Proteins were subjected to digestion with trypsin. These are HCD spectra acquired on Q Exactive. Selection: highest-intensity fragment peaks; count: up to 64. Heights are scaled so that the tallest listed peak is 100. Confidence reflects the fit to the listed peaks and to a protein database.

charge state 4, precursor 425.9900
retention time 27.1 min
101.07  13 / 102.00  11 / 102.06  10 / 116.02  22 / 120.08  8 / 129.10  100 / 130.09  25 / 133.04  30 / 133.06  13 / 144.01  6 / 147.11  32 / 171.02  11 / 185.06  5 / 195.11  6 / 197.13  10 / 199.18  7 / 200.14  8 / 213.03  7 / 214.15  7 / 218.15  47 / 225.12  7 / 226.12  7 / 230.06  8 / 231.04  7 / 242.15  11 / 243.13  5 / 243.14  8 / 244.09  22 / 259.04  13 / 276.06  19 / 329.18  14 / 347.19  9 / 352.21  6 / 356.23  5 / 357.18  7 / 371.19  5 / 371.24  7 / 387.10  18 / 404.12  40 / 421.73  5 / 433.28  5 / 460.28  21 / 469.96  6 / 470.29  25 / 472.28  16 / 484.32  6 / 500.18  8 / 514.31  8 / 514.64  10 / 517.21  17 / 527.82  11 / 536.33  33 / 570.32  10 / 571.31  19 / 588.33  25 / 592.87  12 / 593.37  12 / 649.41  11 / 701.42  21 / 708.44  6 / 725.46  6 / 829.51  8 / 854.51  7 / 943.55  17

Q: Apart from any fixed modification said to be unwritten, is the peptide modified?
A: Yes, the peptide has carbamidomethylation on C1.

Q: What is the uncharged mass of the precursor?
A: (m/z − 1.00728) × 4 = 1699.931 Da.

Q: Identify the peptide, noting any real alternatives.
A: {"C[+57.0215]DQLIKNKIQLEAK": 0.99}

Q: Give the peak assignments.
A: 129.10 (y1-H2O); 218.15 (y2); 404.12 (b3); 536.33 (y9^2+); 147.11 (y1); 133.04 (a1); 588.33 (y5); 130.09 (y1-NH3); 244.09 (DQ internal); 701.42 (y6); 460.28 (y4); 276.06 (b2); 571.31 (y5-NH3); 387.10 (b3-NH3); 517.21 (b4); 943.55 (y8); 472.28 (y8^2+); 329.18 (y3-H2O); 101.07 (imm(Q)); 593.37 (y10^2+ isotope); 592.87 (y10^2+); 527.82 (y9-NH3^2+); 649.41 (y11^2+); 242.15 (QL internal); 570.32 (y5-H2O); 102.06 (imm(E)); 514.64 (y13^3+ isotope); 347.19 (y3); 829.51 (y7); 200.14 (y2-H2O); 243.14 (KN internal); 500.18 (b4-NH3); 514.31 (y13^3+); 371.24 (KNK internal); 357.18 (DQL internal); 214.15 (QL-CO internal); 225.12 (LE-H2O internal); 484.32 (IKNK internal); 433.28 (y11^3+); 371.19 (QLE internal); 421.73 (p-NH3^4+); 356.23 (IKN internal); 243.13 (LE internal)

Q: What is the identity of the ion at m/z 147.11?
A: m/z 147.11 represents y1, namely the last residue (K), charge 1+.

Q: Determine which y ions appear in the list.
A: y1, y2, y3, y4, y5, y6, y7, y8, y9, y10, y11 and y13.

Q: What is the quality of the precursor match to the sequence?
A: Since the calculated m/z is 425.9895, the error works out to +1.1 ppm.